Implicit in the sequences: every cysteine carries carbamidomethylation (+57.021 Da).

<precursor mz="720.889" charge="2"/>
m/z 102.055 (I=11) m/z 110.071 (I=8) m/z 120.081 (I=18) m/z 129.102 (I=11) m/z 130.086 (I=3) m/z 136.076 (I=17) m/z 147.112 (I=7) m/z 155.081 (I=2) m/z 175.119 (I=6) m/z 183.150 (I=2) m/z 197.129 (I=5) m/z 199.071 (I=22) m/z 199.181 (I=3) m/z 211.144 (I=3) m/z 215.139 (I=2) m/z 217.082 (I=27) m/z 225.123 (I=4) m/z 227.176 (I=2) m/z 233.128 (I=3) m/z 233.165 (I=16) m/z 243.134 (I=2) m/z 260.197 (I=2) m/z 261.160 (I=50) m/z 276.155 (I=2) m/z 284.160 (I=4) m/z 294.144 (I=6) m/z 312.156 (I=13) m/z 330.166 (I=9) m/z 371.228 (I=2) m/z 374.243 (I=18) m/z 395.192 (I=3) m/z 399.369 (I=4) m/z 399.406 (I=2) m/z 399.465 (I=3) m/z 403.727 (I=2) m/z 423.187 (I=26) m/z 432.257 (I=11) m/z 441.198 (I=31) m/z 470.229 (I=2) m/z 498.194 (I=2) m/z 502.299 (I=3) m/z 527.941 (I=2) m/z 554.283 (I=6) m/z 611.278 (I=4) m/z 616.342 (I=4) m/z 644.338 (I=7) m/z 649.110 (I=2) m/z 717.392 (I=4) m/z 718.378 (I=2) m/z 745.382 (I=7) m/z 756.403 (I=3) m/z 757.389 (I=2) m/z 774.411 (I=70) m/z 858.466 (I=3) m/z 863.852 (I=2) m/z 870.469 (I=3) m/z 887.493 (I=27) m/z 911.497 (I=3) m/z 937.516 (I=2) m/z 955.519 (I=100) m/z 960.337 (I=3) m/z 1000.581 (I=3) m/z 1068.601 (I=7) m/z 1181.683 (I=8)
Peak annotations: 102.055: imm. E, 129.102: y1-H2O, 130.086: y1-NH3, 147.112: y1, 197.129: a2, 225.123: b2, 260.197: y2, 284.160: a3, 294.144: b3-H2O, 312.156: b3, 330.166: int LSE, 371.228: y3-NH3, 423.187: b4-H2O, 441.198: b4, 502.299: y4, 554.283: b5, 616.342: y5, 717.392: y6, 756.403: y7-H2O, 757.389: y7-NH3, 774.411: y7, 870.469: y8-NH3, 887.493: y8, 1000.581: y9
Suggested sequence: [Gln->pyro-Glu]-QLSELLGTNNQLK
Estimated probability: 99%
Modifications: cyclisation to pyroglutamate on the N-terminus | Formula: C62H105N17O22 | Theoretical neutral mass: 1439.7620 Da | Backbone bonds with an ion: 10 of 12 | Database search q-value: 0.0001 | Protein: cAMP-dependent protein kinase type II regulatory subunit (A0A3Q0KLT7) | Species: Schistosoma mansoni | Observed mass: 1439.763 Da
Apparently also in the isolation window: IFLLPITPDSVAR, 2+, precursor 721.42. Ions: 175.119: y1, 261.160: b2, 374.243: b3, 432.257: y4, 644.338: y6, 745.382: y7, 858.466: y8, 955.519: y9, 1068.601: y10, 1181.683: y11

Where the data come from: Taxon: Schistosoma mansoni. The sample: material: esophageal fragment; time: adult, 45 days after mouse infection. Proteins were digested with trypsin.